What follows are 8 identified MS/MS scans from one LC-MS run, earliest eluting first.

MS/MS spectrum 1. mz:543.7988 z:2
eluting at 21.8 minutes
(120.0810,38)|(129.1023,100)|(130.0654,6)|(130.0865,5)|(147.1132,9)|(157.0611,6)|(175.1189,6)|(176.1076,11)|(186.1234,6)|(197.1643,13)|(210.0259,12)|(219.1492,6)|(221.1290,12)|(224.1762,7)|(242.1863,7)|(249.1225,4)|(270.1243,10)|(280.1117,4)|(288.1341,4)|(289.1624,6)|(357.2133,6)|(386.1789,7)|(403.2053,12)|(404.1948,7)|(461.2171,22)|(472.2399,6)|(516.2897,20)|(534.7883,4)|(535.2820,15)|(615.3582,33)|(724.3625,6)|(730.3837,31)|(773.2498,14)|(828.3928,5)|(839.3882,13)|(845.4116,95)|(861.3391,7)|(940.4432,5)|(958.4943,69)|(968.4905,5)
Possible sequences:
1. KLDDVLNNR [0.99]
PTMs: none
Calculated monoisotopic mass: 1085.5829 Da
Explained intensity: 50%
Organism: Escherichia coli
Stretches of unproven order: none
Explained peaks: 175.1189 -> y1 | 289.1624 -> y2 | 403.2053 -> y3 | 516.2897 -> y4 | 615.3582 -> y5 | 730.3837 -> y6 | 845.4116 -> y7 | 958.4943 -> y8 | 242.1863 -> b2 | 357.2133 -> b3 | 472.2399 -> b4 | 386.1789 -> y3-NH3 | 224.1762 -> b2-H2O | 534.7883 -> precursor-H2O 2+ | 535.2820 -> precursor-NH3 2+

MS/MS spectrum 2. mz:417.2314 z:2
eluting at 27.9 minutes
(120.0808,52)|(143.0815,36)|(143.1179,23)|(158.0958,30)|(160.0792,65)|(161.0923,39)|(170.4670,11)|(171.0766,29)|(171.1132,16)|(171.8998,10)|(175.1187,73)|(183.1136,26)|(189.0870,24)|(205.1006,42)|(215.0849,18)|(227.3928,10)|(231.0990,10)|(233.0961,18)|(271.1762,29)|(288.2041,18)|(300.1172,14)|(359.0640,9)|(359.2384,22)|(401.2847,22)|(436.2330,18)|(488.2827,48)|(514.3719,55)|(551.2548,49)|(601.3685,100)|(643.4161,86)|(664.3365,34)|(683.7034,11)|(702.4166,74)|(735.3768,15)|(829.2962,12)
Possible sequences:
1. MTLEAIR [0.99]
PTMs: none
Calculated monoisotopic mass: 832.4477 Da
Explained intensity: 38%
Organism: Escherichia coli
Stretches of unproven order: none
Explained peaks: 175.1187 -> y1 | 288.2041 -> y2 | 359.2384 -> y3 | 488.2827 -> y4 | 601.3685 -> y5 | 702.4166 -> y6 | 233.0961 -> b2 | 271.1762 -> y2-NH3 | 215.0849 -> b2-H2O | 205.1006 -> a2

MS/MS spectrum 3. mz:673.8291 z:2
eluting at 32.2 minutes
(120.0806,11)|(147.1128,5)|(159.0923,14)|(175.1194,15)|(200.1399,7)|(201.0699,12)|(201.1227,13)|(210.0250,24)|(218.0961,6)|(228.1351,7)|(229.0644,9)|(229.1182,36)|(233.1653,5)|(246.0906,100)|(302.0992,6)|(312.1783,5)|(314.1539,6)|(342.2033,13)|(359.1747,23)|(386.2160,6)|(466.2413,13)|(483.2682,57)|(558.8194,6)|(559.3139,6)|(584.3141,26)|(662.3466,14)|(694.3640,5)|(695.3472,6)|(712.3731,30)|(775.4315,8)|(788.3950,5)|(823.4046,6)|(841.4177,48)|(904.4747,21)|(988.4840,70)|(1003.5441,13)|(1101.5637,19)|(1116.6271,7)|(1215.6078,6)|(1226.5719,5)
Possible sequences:
1. MNIFEQTPPNR [0.99]
PTMs: none
Calculated monoisotopic mass: 1345.6449 Da
Explained intensity: 68%
Organism: Escherichia coli
Stretches of unproven order: P9-N10
Explained peaks: 175.1194 -> y1 | 386.2160 -> y3 | 483.2682 -> y4 | 584.3141 -> y5 | 712.3731 -> y6 | 841.4177 -> y7 | 988.4840 -> y8 | 1101.5637 -> y9 | 1215.6078 -> y10 | 246.0906 -> b2 | 359.1747 -> b3 | 466.2413 -> y4-NH3 | 694.3640 -> y6-H2O | 695.3472 -> y6-NH3 | 823.4046 -> y7-H2O | 229.0644 -> b2-NH3 | 218.0961 -> a2 | 200.1399 -> int(NI-CO) | 228.1351 -> int(NI) | 120.0806 -> immonium F

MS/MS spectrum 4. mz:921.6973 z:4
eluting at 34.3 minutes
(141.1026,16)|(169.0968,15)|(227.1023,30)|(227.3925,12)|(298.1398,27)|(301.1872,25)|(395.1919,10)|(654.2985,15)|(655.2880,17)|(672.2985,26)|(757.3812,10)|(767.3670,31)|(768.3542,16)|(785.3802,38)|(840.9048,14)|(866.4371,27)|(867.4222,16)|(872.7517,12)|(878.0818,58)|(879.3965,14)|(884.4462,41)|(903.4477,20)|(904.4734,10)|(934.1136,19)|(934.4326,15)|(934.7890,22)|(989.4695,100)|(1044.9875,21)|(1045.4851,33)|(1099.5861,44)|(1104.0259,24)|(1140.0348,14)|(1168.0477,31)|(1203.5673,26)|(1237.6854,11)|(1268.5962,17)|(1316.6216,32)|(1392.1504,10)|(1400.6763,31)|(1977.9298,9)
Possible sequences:
1. QATGADQLVPAPEAGATQPAEFHC(cam)HPSNTINALNR [0.90]
PTMs: carbamidomethylation on C24
Calculated monoisotopic mass: 3682.7547 Da
Explained intensity: 79%
Organism: Escherichia coli
Stretches of unproven order: Q1-Q7, P10-A11, P12-E13, G15-A16, T17-Q18, P19-E21, H23-H25, P26-R35
Explained peaks: 1099.5861 -> y10 | 767.3670 -> y13 2+ | 840.9048 -> y14 2+ | 1977.9298 -> y17 | 989.4695 -> y17 2+ | 1104.0259 -> y19 2+ | 1168.0477 -> y21 2+ | 1203.5673 -> y22 2+ | 1316.6216 -> y24 2+ | 878.0818 -> y24 3+ | 1400.6763 -> y26 2+ | 934.1136 -> y26 3+ | 672.2985 -> b7 | 785.3802 -> b8 | 884.4462 -> b9 | 1044.9875 -> y18-NH3 2+ | 1392.1504 -> y26-NH3 2+ | 768.3542 -> b8-NH3 | 866.4371 -> b9-H2O | 867.4222 -> b9-NH3 | 757.3812 -> a8 | 141.1026 -> int(PA-CO) | 169.0968 -> int(PA) | 227.1023 -> int(PE) | 298.1398 -> int(APE) | 395.1919 -> int(PAPE) | 1045.4851 -> y18-NH3 2+ 13C

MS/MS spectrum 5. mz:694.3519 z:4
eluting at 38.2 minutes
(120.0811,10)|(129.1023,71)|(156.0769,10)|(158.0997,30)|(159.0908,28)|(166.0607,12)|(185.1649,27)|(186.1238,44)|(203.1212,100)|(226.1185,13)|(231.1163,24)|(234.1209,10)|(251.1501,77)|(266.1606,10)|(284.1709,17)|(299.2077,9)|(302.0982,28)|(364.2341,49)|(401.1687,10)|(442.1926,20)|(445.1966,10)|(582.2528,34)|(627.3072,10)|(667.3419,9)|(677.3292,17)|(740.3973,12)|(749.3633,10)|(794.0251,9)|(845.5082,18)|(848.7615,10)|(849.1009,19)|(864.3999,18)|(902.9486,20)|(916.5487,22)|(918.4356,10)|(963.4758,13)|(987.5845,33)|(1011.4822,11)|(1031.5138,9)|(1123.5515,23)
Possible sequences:
1. MVLGKPQTDPTLEWFLSHC(cam)HIHK [0.90]
PTMs: carbamidomethylation on C19
Calculated monoisotopic mass: 2773.3832 Da
Explained intensity: 43%
Organism: Escherichia coli
Stretches of unproven order: M1-V2, L3-K5, P6-D9, P10-F15, S17-I21, H22-K23
Explained peaks: 284.1709 -> y2 | 918.4356 -> y7 | 1031.5138 -> y8 | 902.9486 -> y14 2+ | 1123.5515 -> y18 2+ | 749.3633 -> y18 3+ | 848.7615 -> y21 3+ | 231.1163 -> b2 | 129.1023 -> y1-H2O | 266.1606 -> y2-H2O | 203.1212 -> a2 | 299.2077 -> int(LGK) | 442.1926 -> int(PQTD) | 120.0811 -> immonium F | 159.0908 -> immonium W | 849.1009 -> y21 3+ 13C

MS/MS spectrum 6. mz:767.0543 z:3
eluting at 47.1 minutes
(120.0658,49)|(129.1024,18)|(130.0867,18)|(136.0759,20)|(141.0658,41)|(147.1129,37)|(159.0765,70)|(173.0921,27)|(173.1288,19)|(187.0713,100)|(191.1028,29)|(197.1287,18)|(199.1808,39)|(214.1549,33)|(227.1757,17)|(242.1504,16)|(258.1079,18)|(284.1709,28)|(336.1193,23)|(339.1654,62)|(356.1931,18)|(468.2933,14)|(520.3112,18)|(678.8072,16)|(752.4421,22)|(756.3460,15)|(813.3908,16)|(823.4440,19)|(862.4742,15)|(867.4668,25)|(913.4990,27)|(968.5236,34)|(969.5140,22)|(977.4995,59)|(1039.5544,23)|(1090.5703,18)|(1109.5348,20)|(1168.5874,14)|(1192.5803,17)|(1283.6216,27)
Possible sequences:
1. QLNLLGYDVDEATDGVQALHK [0.99]
PTMs: none
Calculated monoisotopic mass: 2298.1492 Da
Explained intensity: 39%
Stretches of unproven order: Q1-L2, L4-V9, G15-Q17, A18-L19
Explained peaks: 147.1129 -> y1 | 284.1709 -> y2 | 468.2933 -> y4 | 752.4421 -> y7 | 867.4668 -> y8 | 968.5236 -> y9 | 1039.5544 -> y10 | 1168.5874 -> y11 | 1283.6216 -> y12 | 242.1504 -> b2 | 356.1931 -> b3 | 129.1024 -> y1-H2O | 130.0867 -> y1-NH3 | 339.1654 -> b3-NH3 | 214.1549 -> a2 | 336.1193 -> int(GYD) | 136.0759 -> immonium Y

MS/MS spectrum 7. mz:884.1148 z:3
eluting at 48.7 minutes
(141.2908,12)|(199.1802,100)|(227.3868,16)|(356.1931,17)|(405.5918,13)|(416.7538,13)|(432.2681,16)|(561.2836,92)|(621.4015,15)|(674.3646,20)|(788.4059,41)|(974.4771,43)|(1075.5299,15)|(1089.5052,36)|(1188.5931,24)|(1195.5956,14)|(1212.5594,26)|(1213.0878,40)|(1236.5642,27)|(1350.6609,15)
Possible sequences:
1. LIGGQIAPDHGEILFDGENIPAMSR [0.90]
PTMs: none
Calculated monoisotopic mass: 2649.3221 Da
Explained intensity: 67%
Organism: Escherichia coli
Stretches of unproven order: L1-E12, G17-E18, P21-R25
Explained peaks: 561.2836 -> y5 | 674.3646 -> y6 | 788.4059 -> y7 | 974.4771 -> y9 | 1089.5052 -> y10 | 1236.5642 -> y11 | 1188.5931 -> b12 | 199.1802 -> a2 | 356.1931 -> int(IGGQ)

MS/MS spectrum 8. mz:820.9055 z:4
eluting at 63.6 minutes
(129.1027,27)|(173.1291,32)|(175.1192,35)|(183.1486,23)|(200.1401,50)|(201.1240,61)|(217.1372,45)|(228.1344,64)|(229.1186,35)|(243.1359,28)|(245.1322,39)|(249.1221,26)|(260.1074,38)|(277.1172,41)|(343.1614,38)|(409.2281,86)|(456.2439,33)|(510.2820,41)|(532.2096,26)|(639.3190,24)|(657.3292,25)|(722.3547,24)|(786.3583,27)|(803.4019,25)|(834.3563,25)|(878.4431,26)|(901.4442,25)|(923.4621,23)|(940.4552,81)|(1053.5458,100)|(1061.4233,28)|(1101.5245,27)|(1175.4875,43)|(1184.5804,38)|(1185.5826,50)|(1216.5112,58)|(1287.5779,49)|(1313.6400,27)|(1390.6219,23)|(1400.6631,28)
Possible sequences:
1. SLIAGHMTEIMQLLNLDLADDSLM(ox)ETPHR [0.90]
PTMs: oxidation on M24
Calculated monoisotopic mass: 3279.5938 Da
Explained intensity: 73%
Organism: Escherichia coli
Stretches of unproven order: S1-L2, I3-H6, M7-E9, Q12-D17, D20-L23, P27-H28
Explained peaks: 175.1192 -> y1 | 409.2281 -> y3 | 510.2820 -> y4 | 639.3190 -> y5 | 786.3583 -> y6 | 1216.5112 -> y10 | 1287.5779 -> y11 | 1400.6631 -> y12 | 901.4442 -> y23 3+ | 201.1240 -> b2 | 940.4552 -> b9 | 1053.5458 -> b10 | 1184.5804 -> b11 | 722.3547 -> y6-CH4SO | 173.1291 -> a2 | 200.1401 -> int(LN-CO) | 217.1372 -> int(IM-CO) | 228.1344 -> int(LN) | 229.1186 -> int(LD) | 243.1359 -> int(EI) | 245.1322 -> int(IM) | 260.1074 -> int(MQ) | 343.1614 -> int(NLD) | 456.2439 -> int(LNLD) | 1185.5826 -> b11 13C

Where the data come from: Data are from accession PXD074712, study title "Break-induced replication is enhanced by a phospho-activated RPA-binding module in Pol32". Species listed for the study: Escherichia coli and Saccharomyces cerevisiae. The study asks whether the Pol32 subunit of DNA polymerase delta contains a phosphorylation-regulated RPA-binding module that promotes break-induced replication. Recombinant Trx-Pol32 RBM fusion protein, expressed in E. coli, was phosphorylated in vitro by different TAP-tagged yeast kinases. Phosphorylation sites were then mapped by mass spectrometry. The sample: material: recombinant Trx-Pol32 RBM (aa 248-264) fusion protein expressed in E. coli; treatment: in vitro kinase reaction with TAP-tagged Cka2. Proteins were digested with trypsin. MS/MS on Orbitrap Exploris 480, fragmentation by HCD.